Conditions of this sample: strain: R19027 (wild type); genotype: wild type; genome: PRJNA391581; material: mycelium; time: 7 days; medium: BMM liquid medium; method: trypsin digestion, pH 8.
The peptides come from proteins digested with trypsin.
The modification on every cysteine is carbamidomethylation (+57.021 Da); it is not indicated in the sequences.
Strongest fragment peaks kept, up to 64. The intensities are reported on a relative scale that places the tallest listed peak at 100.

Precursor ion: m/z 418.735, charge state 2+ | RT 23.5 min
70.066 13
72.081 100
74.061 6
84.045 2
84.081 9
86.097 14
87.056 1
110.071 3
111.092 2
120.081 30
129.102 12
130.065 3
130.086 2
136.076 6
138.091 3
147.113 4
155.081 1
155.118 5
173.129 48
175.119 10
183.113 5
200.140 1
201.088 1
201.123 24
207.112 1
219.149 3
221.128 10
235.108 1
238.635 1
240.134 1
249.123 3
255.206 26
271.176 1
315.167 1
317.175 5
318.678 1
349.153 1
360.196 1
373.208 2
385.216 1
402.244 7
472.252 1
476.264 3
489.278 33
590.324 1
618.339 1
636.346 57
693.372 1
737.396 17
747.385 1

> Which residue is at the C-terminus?
Arginine, R.

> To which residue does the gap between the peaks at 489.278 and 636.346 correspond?
With a residue mass of 147.068, phenylalanine (F) matches the gap of 147.068.

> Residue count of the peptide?
A total of 7 residues.

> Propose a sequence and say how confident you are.
VTFSNIR (confident, 99%)

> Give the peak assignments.
imm. V (72.081), y_5 (636.346), a_2 (173.129), y_4 (489.278), imm. F (120.081), b_2 (201.123), y_6 (737.396), imm. L/I (86.097), int. TF-CO (221.128), y_1 (175.119), y_3 (402.244), imm. T (74.061), b_2-H2O (183.113), int. TF (249.123), int. FSN (349.153), y_3-NH3 (385.216), y_4-NH3 (472.252), y_5 2+ (318.678), y_2-NH3 (271.176), int. FS-CO (207.112), y_6-H2O 2+ (360.196), int. SNI (315.167), imm. N (87.056), int. FS (235.108), y_5-H2O (618.339)

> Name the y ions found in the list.
y1, y3, y4, y5 and y6.